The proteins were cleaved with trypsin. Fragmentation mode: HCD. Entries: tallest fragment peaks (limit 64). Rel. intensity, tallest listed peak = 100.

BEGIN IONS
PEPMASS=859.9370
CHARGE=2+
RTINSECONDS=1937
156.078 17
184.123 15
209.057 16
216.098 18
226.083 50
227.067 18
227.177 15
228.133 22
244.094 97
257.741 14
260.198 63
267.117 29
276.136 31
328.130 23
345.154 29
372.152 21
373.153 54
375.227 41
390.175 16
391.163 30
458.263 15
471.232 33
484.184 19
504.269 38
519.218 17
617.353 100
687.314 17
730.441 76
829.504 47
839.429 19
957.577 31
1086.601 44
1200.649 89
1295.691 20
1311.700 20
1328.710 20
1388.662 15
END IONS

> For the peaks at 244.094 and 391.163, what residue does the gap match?
The gap is 147.069, which matches phenylalanine (F), residue mass 147.068.

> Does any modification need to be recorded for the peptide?
No modification to report.

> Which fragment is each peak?
260.198: y2; 375.227: y3; 504.269: y4; 617.353: y5; 730.441: y6; 829.504: y7; 957.577: y8; 1086.601: y9; 1200.649: y10; 1328.710: y11; 244.094: b2; 391.163: b3; 519.218: b4; 226.083: b2-H2O; 227.067: b2-NH3; 373.153: b3-H2O; 216.098: a2; 227.177: int. IL; 228.133: int. QV; 276.136: int. FQ; 372.152: int. QNE; 390.175: int. NFQ

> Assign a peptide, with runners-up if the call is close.
ENFQNEQVILEDIK (prob. 99%)

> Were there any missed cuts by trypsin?
There are none.

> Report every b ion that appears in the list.
b2, b3 and b4.

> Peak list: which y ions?
y2, y3, y4, y5, y6, y7, y8, y9, y10 and y11.

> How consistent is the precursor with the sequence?
The theoretical m/z is 859.9334, which gives an error of +4.2 ppm.